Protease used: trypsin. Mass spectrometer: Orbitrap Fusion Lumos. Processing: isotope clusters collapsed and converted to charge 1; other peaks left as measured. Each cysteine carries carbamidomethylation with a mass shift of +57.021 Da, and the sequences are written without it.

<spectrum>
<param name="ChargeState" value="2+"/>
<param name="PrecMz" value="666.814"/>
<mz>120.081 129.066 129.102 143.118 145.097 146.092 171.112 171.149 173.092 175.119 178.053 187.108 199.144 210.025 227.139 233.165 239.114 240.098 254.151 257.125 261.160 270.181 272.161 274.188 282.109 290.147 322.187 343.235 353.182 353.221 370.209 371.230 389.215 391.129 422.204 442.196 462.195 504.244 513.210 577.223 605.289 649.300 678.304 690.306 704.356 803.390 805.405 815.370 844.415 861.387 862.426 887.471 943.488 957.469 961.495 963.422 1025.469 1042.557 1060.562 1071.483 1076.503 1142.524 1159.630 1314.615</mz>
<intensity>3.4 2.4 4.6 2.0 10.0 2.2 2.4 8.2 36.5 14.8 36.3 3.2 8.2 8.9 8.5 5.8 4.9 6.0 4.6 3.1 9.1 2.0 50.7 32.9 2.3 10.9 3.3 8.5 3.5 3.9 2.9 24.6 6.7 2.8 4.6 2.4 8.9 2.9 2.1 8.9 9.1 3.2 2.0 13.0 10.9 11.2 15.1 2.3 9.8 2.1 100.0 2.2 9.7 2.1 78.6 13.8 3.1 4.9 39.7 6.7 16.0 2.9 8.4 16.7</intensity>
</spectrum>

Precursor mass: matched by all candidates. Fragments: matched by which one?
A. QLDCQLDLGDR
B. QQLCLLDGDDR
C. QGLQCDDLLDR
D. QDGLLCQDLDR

B. Looking at matched b and y ions, we get 2 for A, 10 for B, 2 for C and 3 for D.

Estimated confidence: 99%
Interpreted peaks: y1 = 175.119; b2-H2O = 239.114; b2-NH3 = 240.098; b2 = 257.125; y2 = 290.147; b3-NH3 = 353.182; b3 = 370.209; y4 = 462.195; b4-NH3 = 513.210; y5 = 577.223; y6 = 690.306; y7 = 803.390; y8 = 963.422; b9-H2O = 1025.469; y9 = 1076.503